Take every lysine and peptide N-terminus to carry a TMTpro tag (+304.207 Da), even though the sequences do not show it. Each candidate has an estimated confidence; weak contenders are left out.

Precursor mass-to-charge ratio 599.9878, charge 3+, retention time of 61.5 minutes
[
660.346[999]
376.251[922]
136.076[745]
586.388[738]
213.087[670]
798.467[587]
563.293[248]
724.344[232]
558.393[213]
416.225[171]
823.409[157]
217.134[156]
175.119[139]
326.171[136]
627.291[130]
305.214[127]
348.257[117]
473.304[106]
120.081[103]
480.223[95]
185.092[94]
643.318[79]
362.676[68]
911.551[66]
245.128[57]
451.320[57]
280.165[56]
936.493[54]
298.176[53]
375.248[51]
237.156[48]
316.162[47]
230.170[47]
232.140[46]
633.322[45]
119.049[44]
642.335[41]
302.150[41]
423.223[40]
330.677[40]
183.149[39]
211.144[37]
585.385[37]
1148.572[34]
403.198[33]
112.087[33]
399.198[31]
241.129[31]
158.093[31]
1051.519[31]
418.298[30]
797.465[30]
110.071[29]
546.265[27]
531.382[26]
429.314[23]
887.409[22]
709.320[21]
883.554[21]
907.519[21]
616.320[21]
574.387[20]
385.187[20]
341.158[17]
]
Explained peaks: 175.119: y1, 480.223: y4, 627.291: y5, 724.344: y6, 362.676: y6^2, 887.409: y7, 376.251: b1, 473.304: b2, 586.388: b3, 798.467: b5, 911.551: b6, 158.093: y1-NH3, 416.225: y4-CH4SO, 563.293: y5-CH4SO, 660.346: y6-CH4SO, 330.677: y6-CH4SO^2, 823.409: y7-CH4SO, 936.493: y8-CH4SO, 1051.519: y9-CH4SO, 1148.572: y10-CH4SO, 348.257: a1, 558.393: a3, 883.554: a6, 183.149: int(PL-CO), 185.092: int(PD-CO), 211.144: int(PL), 213.087: int(PD), 217.134: int(PF-CO), 245.128: int(PF), 302.150: int(PFG), 326.171: int(LPD), 403.198: int(PFGT), 423.223: int(PLPD), 112.087: imm. R-NH3, 120.081: imm. F, 136.076: imm. Y, 305.214: tag ion
Putative peptide: APLPDLYPFGTM(ox)R
Confidence: 99%
Lower-ranked matches: none in contention
Modified residues: oxidation on M12; Elemental formula: C77[13C]7H129N17[15N]2O22S; Calculated mass: 1796.9456 Da; Precursor error: -2.2 ppm; Intensity explained: 88%; Backbone bonds with an ion: 9 of 12; Protein: Probable ATP-dependent RNA helicase DDX17 (DDX17, Q92841); Species: Homo sapiens

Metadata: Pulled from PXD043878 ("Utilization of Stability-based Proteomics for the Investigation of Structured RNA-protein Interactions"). The sample originates from Homo sapiens. Digestion protease: trypsin. Fragmentation by HCD; spectra measured on Orbitrap Exploris 480.